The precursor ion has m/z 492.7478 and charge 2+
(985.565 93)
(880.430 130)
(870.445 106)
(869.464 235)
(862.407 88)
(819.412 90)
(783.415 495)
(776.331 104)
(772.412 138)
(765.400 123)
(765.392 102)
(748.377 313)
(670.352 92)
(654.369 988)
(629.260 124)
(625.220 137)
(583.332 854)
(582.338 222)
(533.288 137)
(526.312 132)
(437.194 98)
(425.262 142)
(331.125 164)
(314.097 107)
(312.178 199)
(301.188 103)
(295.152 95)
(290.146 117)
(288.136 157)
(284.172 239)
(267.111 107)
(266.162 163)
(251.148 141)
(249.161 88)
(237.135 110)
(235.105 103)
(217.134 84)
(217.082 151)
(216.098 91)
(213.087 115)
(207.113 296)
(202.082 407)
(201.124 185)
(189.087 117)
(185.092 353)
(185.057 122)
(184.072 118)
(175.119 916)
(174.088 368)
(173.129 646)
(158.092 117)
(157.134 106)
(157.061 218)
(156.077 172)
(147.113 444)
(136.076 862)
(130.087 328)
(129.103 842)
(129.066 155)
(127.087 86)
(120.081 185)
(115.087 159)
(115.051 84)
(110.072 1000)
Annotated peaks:
m/z 175.119: y1 +R
m/z 312.178: y2 +H
m/z 425.262: y3 +L
m/z 526.312: y4 +T
m/z 583.332: y5 +G
m/z 654.369: y6 +A
m/z 783.415: y7 +E
m/z 870.445: y8 +S
m/z 202.082: b2 +NS
m/z 331.125: b3 +E
m/z 158.092: y1-17
m/z 295.152: y2-17
m/z 765.400: y7-18
m/z 184.072: b2-18
m/z 185.057: b2-17
m/z 314.097: b3-17
m/z 174.088: a2
m/z 129.066: internal AG
m/z 189.087: internal SE-28
m/z 217.082: internal SE
m/z 110.072: immonium H
Assignment: NSEAGTLHR 99%
Chemical formula: C39H65N15O15; Precursor error: +2.6 ppm; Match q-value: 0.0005

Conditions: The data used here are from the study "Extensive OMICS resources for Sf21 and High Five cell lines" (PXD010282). Species listed for the study: Spodoptera frugiperda and Trichoplusia ni. Digestion: trypsin. Peaks come from MaxQuant's processed lists, in which most multiply charged fragments are given as 1+.